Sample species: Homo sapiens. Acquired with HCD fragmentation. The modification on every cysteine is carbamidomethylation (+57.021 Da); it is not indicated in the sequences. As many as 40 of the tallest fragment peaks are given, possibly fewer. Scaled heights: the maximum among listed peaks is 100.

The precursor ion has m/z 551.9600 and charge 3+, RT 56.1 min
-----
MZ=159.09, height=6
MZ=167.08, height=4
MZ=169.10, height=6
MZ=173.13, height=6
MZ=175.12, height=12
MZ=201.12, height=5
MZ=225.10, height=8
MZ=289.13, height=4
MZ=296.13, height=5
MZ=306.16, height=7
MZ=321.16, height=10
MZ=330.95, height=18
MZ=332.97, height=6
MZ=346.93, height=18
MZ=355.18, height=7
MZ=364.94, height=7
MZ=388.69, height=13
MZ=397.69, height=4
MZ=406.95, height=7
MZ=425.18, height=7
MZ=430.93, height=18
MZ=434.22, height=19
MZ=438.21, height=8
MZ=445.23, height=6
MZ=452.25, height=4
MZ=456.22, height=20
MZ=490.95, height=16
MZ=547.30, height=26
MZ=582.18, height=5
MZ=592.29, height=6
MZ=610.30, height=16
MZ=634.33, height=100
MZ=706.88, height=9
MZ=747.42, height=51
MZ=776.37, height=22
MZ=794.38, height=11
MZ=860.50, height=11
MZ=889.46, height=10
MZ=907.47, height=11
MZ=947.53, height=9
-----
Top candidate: PAWTPGPSLLSLQMR 0.90
PTMs: none
Theoretical neutral mass: 1652.8708 Da
Share of listed intensity explained: 70%
Protein match: DNA polymerase subunit gamma-1 (POLG, P54098)
Protein positions: 583-597
Protein's organism: Homo sapiens
What each peak is:
  175.12 y1
  306.16 y2
  434.22 y3
  547.30 y4
  634.33 y5
  747.42 y6
  860.50 y7
  947.53 y8
  169.10 b2
  355.18 b3
  456.22 b4
  610.30 b6
  794.38 b8
  907.47 b9
  289.13 y2-NH3
  438.21 b4-H2O
  592.29 b6-H2O
  776.37 b8-H2O
  889.46 b9-H2O
  173.13 internal-SL-CO
  201.12 internal-SL
  452.25 internal-PGPSL
  159.09 immonium W